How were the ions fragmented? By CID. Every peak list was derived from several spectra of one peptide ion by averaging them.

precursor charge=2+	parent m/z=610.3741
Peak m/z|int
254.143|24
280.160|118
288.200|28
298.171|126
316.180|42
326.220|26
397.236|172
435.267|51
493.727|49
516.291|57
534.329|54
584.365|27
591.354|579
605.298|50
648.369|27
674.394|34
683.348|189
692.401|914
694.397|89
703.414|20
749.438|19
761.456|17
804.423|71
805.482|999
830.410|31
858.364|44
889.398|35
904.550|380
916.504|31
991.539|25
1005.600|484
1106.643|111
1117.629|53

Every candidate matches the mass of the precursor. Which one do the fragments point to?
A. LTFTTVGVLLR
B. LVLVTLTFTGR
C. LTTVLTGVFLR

C, which is LTTVLTGVFLR.

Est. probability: 99%
Peak assignments:
- y7, 805.482
- y6, 692.401
- y5, 591.354
- y9, 1005.600
- y8, 904.550
- b4-H2O, 397.236
- b3-H2O, 298.171
- y10, 1106.643
- y4, 534.329
- y3, 435.267
- b3, 316.180
- y6-H2O, 674.394
- y2, 288.200